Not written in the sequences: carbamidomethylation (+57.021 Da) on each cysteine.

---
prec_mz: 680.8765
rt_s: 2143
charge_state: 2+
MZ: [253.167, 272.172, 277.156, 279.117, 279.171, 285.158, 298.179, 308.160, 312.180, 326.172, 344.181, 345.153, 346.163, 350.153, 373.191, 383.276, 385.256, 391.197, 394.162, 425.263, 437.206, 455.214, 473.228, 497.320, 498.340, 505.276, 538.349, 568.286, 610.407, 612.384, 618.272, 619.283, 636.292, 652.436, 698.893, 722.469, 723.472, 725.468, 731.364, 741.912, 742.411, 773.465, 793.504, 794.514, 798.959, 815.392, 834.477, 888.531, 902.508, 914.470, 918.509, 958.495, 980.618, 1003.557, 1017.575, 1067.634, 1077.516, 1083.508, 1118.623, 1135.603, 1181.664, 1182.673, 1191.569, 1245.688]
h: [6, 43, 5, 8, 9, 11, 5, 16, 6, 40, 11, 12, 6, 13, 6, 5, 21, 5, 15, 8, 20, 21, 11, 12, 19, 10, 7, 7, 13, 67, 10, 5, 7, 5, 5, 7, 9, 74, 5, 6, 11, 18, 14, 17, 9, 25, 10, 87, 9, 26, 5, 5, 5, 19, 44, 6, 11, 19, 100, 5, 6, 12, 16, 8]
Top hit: EITEYLNLLRP, 99%
PTMs: none | Molecular formula: C62H101N15O19 | Monoisotopic mass: 1359.7398 Da | Bond coverage: 9 of 10 | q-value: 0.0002 | Protein match: S-adenosylmethionine synthase (metK, Q1CY83) | Neutral mass: 1359.738 Da | Termini: one end was not made by the enzyme
Identified fragments: y2+ at 272.17 | internal YL at 277.16 | y5-NH3++ at 298.18 | b3-H2O+ at 326.17 | b3+ at 344.18 | internal LLR at 383.28 | y3+ at 385.26 | internal YLN at 391.20 | internal TEY at 394.16 | b4-H2O+ at 455.21 | b4+ at 473.23 | internal NLLR at 497.32 | y4+ at 498.34 | y5+ at 612.38 | b5-H2O+ at 618.27 | b5+ at 636.29 | y6+ at 725.47 | b6-H2O+ at 731.36 | y7+ at 888.53 | b8-H2O+ at 958.50 | y8+ at 1017.58 | y9+ at 1118.62 | b10+ at 1245.69

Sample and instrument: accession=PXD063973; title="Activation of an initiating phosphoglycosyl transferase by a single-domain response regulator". organism=Myxococcus xanthus DK 1622. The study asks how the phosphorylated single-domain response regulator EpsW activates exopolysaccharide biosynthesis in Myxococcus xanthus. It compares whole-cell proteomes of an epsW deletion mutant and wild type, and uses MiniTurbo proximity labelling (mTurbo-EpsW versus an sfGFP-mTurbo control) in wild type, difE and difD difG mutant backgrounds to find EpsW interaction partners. Conditions of this sample: strain: DK1622 background; material: cells. Proteins were subjected to digestion with trypsin. Acquired on Orbitrap Exploris 480 with HCD.